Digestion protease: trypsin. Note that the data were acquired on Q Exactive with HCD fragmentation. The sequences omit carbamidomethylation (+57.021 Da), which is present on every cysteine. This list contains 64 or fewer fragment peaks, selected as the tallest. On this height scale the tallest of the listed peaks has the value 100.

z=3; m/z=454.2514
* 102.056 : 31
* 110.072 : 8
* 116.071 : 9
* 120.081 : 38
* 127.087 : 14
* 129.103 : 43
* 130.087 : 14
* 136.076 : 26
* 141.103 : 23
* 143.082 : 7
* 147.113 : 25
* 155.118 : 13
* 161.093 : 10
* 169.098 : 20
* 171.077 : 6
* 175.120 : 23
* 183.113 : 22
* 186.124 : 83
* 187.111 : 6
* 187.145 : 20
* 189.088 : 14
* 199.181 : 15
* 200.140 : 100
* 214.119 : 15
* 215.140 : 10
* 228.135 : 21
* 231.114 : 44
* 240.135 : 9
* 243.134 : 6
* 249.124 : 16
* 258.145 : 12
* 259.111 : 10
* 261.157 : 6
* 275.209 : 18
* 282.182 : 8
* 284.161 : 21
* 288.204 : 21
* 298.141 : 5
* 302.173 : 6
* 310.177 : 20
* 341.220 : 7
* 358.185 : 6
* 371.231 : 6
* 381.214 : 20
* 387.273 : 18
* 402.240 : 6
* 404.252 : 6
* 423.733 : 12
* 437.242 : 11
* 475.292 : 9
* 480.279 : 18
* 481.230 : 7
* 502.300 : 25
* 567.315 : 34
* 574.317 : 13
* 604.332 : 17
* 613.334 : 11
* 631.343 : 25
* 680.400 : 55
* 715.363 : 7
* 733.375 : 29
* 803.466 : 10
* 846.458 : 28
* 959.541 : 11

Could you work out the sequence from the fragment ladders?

The precursor appears at m/z 454.2514 with charge 3+; its neutral mass is 1359.732 Da.

Beginning at water plus a proton (19.018), read the y ions from the C-terminus:
y1 147.113: +128.095 = K
y2 275.209: +128.096 = K
y3 404.252: +129.043 = E
y4 475.292: +71.040 = A
y5 604.332: +129.040 = E
y6 733.375: +129.043 = E
y7 846.458: +113.083 = L/I
y8 959.541: +113.083 = L/I
Remaining mass between the last y ion and MH+: 401.20 = a gap of unknown composition

Reading, N- to C-terminus: <401.20>LLEEAEKK (unresolved stretches are given as masses). I and L are not distinguished.

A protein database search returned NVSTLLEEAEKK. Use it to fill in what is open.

401.20 = NVST (calculated 401.191)
The whole peptide comes to 1359.725 Da, against 1359.732 measured.

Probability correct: 99%
Labelled peaks:
immonium E	102.056
y1-H2O	129.103
y1-NH3	130.087
y1	147.113
a2	186.124
b2	214.119
y2	275.209
STL-H2O internal	284.161
STL internal	302.173
y6-H2O++	358.185
y3	404.252
y7++	423.733
y4	475.292
y8++	480.279
y10++	574.317
y5	604.332
y6-H2O	715.363
y6	733.375
y7	846.458
y8	959.541